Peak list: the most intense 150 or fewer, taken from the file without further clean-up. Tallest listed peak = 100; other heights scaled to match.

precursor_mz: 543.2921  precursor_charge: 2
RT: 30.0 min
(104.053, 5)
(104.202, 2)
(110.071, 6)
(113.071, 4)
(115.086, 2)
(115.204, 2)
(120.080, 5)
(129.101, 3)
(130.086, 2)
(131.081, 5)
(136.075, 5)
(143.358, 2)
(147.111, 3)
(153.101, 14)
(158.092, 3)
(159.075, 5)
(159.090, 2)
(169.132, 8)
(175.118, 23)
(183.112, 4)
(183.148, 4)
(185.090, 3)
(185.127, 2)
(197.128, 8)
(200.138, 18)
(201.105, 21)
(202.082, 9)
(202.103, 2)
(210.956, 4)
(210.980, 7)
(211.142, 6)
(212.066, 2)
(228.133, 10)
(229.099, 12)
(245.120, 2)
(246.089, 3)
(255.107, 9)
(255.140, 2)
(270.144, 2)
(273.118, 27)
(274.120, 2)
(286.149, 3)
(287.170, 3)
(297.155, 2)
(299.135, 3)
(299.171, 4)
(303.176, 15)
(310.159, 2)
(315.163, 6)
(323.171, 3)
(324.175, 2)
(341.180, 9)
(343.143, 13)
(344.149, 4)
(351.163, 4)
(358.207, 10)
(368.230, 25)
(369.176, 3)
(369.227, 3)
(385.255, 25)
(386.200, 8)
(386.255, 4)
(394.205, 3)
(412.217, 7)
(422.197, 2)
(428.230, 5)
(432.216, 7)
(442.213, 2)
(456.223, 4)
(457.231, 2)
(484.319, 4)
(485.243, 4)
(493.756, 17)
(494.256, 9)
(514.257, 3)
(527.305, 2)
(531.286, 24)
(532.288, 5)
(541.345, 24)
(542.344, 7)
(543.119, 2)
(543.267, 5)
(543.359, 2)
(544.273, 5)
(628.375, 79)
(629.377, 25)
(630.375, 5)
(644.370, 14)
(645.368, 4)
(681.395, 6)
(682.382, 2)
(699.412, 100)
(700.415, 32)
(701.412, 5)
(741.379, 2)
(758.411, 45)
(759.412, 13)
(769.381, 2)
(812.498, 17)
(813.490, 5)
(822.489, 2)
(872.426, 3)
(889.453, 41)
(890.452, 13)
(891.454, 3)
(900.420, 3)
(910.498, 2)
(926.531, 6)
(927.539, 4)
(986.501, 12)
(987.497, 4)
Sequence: VPMNIVEQR
Estimated confidence: 0.99
Calculated mass: 1084.5699 Da
Share of listed intensity explained: 31%
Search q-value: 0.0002
Peaks accounted for: immonium M at 104.053; y1-17 at 158.092; a2 at 169.132; y1 at 175.118; b2 at 197.128; y2-17 at 286.149; y2 at 303.176; b3-18 at 310.159; int. PMN at 343.143; int. PMN+i at 344.149; y3 at 432.216; b4 at 442.213; int. PMNI at 456.223; int. PMNI+i at 457.231; y8-17^2 at 485.243; y8^2 at 493.756; y8^2+i at 494.256; y4-17 at 514.257; y4 at 531.286; y4+i at 532.288; y5 at 644.370; y5+i at 645.368; y6-17 at 741.379; y6 at 758.411; y6+i at 759.412; y7-17 at 872.426; y7 at 889.453; y7+i at 890.452; y7+2i at 891.454; y8 at 986.501; y8+i at 987.497

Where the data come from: The protease here was trypsin. The mass spectrometer used for acquisition was Q Exactive HF.